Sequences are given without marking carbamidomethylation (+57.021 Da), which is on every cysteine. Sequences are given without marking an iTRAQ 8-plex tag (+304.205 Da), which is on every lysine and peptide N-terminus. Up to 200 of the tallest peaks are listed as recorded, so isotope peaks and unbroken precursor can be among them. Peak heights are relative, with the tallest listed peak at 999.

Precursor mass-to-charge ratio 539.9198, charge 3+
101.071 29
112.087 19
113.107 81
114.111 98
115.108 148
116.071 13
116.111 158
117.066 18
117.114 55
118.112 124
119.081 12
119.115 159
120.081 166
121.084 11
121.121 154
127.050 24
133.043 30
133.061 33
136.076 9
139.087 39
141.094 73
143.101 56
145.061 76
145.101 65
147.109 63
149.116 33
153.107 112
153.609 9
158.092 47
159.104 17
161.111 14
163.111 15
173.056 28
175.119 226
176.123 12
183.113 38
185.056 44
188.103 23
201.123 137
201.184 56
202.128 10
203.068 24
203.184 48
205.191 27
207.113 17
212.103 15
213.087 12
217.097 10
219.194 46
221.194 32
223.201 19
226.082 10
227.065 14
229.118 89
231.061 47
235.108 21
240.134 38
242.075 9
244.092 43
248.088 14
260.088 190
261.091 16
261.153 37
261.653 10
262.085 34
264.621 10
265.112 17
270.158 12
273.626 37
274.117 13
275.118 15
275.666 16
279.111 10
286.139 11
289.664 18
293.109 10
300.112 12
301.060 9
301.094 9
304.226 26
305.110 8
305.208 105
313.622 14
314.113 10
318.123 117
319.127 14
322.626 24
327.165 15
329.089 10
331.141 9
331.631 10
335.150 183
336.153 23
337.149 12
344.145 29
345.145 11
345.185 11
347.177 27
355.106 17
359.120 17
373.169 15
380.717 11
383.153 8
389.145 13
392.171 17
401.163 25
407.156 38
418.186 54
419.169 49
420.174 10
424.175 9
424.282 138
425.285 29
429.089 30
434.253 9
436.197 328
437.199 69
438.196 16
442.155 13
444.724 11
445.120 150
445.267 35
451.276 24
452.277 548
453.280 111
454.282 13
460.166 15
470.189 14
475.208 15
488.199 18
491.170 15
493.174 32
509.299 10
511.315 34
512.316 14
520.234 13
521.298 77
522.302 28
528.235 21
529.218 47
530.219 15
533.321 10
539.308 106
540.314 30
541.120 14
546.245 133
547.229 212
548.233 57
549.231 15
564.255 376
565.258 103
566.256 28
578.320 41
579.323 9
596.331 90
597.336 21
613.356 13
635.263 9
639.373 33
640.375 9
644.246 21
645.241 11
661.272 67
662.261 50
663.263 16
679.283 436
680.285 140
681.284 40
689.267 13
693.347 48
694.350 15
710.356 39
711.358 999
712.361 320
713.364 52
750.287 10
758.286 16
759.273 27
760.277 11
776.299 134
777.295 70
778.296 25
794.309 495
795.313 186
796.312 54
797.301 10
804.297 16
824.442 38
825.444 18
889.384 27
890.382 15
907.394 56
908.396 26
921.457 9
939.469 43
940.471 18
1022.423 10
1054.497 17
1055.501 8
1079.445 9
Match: FSGDLDDQTCR
Conf.: almost certain
Modifications: only the fixed ones
Chemical formula: C59[13C]7H104N19[15N]O25S
Precursor mass error: -2.0 ppm
Intensity explained: 78%
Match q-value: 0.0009
Precursor neutral mass: 1616.738 Da
Order not shown by the fragments: none
Peaks accounted for: 101.07 = immonium Q, 112.09 = immonium R-NH3, 113.11 = tag reporter, 114.11 = tag reporter, 115.11 = tag reporter, 116.11 = tag reporter, 117.07 = internal-SG-CO, 117.11 = tag reporter, 118.11 = tag reporter, 119.12 = tag reporter, 121.12 = tag reporter, 127.05 = internal-SG-H2O, 133.04 = immonium C(cam), 145.06 = internal-SG, 158.09 = y1-NH3, 173.06 = internal-GD, 175.12 = y1, 176.12 = y1 isotope, 201.12 = internal-DL-CO, 202.13 = internal-DL-CO isotope, 203.07 = internal-DD-CO, 229.12 = internal-DL, 231.06 = internal-DD, 242.08 = internal-SGD-H2O, 244.09 = internal-DQ, 260.09 = internal-SGD, 261.09 = internal-SGD isotope, 262.09 = internal-TC, 273.63 = y4-H2O++, 274.12 = y4-NH3++, 286.14 = internal-GDL, 305.21 = tag ion, 318.12 = y2-NH3, 319.13 = y2-NH3 isotope, 331.14 = y5-H2O++, 331.63 = y5-NH3++, 335.15 = y2, 336.15 = y2 isotope, 344.15 = internal-DLD, 345.15 = internal-DQT, 359.12 = internal-DDQ, 373.17 = internal-SGDL, 389.15 = y6-NH3++, 401.16 = internal-GDLD, 418.19 = y3-H2O, 419.17 = y3-NH3, 420.17 = y3-NH3 isotope, 424.28 = a1, 425.29 = a1 isotope, 436.20 = y3, 437.20 = y3 isotope, 438.20 = y3 2nd isotope, 452.28 = b1, 453.28 = b1 isotope, 454.28 = b1 2nd isotope, 460.17 = internal-DDQT, 511.32 = a2, 512.32 = a2 isotope, 521.30 = b2-H2O, 522.30 = b2-H2O isotope, 546.25 = y4-H2O, 547.23 = y4-NH3, 548.23 = y4-NH3 isotope, 549.23 = y4-NH3 2nd isotope, 564.26 = y4, 565.26 = y4 isotope, 566.26 = y4 2nd isotope, 578.32 = b3-H2O, 579.32 = b3-H2O isotope, 596.33 = b3, 597.34 = b3 isotope, 661.27 = y5-H2O, 662.26 = y5-NH3, 663.26 = y5-NH3 isotope, 679.28 = y5, 680.29 = y5 isotope, 681.28 = y5 2nd isotope, 693.35 = b4-H2O, 694.35 = b4-H2O isotope, 711.36 = b4, 712.36 = b4 isotope, 713.36 = b4 2nd isotope, 776.30 = y6-H2O, 777.30 = y6-H2O isotope, 778.30 = y6-H2O 2nd isotope, 794.31 = y6, 795.31 = y6 isotope, 796.31 = y6 2nd isotope, 824.44 = b5, 825.44 = b5 isotope, 889.38 = y7-H2O, 890.38 = y7-H2O isotope, 907.39 = y7, 908.40 = y7 isotope, 921.46 = b6-H2O, 939.47 = b6, 940.47 = b6 isotope, 1022.42 = y8, 1054.50 = b7, 1055.50 = b7 isotope, 1079.45 = y9

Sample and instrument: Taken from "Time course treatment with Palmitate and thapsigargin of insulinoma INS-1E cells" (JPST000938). The sample comes from Rattus rattus. Sample conditions: material: INS-1E insulinoma cells; strain: INS-1E. The protein sample was treated with trypsin for digestion. Fragmentation: HCD; instrument: LTQ Orbitrap Velos.